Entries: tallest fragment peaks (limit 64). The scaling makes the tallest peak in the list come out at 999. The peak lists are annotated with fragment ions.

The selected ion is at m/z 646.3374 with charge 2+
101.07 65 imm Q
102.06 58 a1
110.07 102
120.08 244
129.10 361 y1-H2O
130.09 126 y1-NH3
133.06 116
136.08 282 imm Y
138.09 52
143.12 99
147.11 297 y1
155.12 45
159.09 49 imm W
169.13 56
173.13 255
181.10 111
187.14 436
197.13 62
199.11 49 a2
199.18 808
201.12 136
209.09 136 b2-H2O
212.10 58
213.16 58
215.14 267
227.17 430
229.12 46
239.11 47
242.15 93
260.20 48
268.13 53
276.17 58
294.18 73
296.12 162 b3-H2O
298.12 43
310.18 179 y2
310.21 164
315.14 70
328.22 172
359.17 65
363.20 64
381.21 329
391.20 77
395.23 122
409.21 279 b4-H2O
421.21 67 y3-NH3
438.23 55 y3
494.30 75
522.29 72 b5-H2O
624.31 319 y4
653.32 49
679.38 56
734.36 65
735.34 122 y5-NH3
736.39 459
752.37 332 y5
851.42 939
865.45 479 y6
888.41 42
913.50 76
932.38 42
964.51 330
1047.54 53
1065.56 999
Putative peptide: EPSLLQWQYK (very strong)
Modified residues: none
Molecular formula: C61H90N14O17
Calculated mass: 1290.6608 Da
Precursor mass error: -0.5 ppm
Intensity explained: 30%
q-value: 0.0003

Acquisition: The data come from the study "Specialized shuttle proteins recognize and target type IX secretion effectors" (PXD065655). Organism of origin: Flavobacterium johnsoniae. Sample details: strain: CJ1827 (streptomycin-resistant derivative of ATCC 17061); material: cell lysate; medium: Casitone Yeast Extract (CYE); extract: anti-GFP co-immunoprecipitation after DSSO cross-linking. Protein cleavage by trypsin. The spectra were recorded on Q Exactive Plus. Peaks come from MaxQuant's processed lists, in which most multiply charged fragments are given as 1+.